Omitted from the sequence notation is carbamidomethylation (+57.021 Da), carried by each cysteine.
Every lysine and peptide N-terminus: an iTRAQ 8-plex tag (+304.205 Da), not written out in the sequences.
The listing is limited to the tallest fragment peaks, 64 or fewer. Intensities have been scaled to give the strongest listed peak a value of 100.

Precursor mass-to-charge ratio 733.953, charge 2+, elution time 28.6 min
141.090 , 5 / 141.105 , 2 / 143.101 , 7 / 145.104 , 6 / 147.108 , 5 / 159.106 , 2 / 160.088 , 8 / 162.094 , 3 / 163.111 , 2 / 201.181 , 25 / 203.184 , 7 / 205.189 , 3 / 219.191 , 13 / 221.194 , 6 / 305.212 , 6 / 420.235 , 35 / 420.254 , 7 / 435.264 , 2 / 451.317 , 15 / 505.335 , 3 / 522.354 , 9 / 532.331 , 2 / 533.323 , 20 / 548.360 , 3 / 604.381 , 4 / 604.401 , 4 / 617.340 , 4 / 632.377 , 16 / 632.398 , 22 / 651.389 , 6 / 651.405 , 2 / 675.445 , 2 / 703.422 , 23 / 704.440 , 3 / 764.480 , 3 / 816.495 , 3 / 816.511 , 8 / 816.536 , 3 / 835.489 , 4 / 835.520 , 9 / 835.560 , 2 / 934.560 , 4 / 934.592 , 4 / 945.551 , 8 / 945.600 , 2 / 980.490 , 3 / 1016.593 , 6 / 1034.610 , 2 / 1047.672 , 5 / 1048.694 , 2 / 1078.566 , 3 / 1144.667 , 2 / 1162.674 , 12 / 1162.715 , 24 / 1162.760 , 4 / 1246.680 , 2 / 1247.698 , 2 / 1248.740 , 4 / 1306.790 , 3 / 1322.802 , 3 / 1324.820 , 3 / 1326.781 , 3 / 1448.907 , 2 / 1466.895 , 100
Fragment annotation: precursor = 1466.895, b1 = 420.235, b4 = 703.422, b3 = 632.398, b2 = 533.323, y1 = 451.317, y2 = 522.354, y5 = 835.520, b6 = 945.551, b5 = 816.511, cleaved tag = 305.212, b7 = 1016.593, y7 = 1047.672, a3 = 604.401, y6 = 934.592, a2 = 505.335, y4 = 764.480, y3 = 651.405
First choice: DLVAIEAK (99%)
Modifications: only the fixed ones; Cleavages seen: 7 of 7; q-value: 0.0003; From protein: Spectrin beta chain, non-erythrocytic 1 (Sptbn1, Q62261); Position in protein: 1004-1011; Observed mass: 1465.891 Da; Order taken from the database: none

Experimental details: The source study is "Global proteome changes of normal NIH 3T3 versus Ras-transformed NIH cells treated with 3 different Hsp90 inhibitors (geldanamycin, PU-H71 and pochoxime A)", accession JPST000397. The sample was obtained from Mus musculus. Recorded for this sample: material: cultured fibroblast cells; time: 24 h treatment; medium: DMEM with 10% fetal bovine serum; mixed in run: normal NIH-3T3 and Ras-transformed NIH-3T3 cells treated with vehicle (DMSO), geldanamycin, PU-H71 or pochoxime A. Cleaved with trypsin. The data come from TripleTOF 5600.